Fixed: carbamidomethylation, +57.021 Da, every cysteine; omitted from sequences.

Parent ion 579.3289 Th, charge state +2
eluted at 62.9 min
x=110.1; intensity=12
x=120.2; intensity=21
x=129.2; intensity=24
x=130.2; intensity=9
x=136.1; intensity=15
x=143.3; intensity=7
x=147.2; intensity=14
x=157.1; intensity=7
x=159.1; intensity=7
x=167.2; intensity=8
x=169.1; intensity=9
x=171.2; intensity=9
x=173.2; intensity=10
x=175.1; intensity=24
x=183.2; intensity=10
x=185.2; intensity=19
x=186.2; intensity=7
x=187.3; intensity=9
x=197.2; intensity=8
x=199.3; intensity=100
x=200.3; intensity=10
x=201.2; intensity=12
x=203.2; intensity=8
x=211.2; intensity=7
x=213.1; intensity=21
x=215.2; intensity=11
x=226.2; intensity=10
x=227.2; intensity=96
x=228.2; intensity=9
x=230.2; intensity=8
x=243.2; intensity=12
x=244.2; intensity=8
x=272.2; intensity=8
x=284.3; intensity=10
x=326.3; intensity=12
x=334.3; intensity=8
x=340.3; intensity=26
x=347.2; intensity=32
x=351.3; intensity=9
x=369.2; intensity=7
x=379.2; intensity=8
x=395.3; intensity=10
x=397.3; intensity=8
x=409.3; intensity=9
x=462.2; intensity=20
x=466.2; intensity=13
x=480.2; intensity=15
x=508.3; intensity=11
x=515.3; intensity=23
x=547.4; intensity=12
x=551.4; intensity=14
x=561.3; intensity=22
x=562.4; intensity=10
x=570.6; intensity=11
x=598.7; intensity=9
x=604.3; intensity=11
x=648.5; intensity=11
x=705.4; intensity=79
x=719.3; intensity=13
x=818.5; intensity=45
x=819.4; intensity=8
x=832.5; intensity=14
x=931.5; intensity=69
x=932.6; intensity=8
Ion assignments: 175.1 = y(1) +R | 347.2 = y(3) +GD | 462.2 = y(4) +N(deam) | 561.3 = y(5) +V | 648.5 = y(6) +S | 705.4 = y(7) +G | 818.5 = y(8) +I | 931.5 = y(9) +I | 227.2 = b(2) +II | 340.3 = b(3) +I | 157.1 = y(1)-H2O | 199.3 = a(2) | 272.2 = y(2)-H2O or y(5)-H2O^2 | 570.6 = precursor-H2O^2 | 562.4 = y(5)+i | 819.4 = y(8)+i | 932.6 = y(9)+i
Leading candidate: IIIIGSVN(deam)GDR 65%; else ILIIGSVN(deam)GDR 35%
Measured neutral mass: 1156.643 Da

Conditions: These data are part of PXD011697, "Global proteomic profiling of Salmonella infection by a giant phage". Recorded for this sample: organism: Salmonella enterica serovar Typhimurium; material: cells; medium: M9CA medium with glucose. Peptides were produced with trypsin as the protease. The instrument used was Orbitrap Fusion Lumos. Fragment tolerance: 0.5 m/z.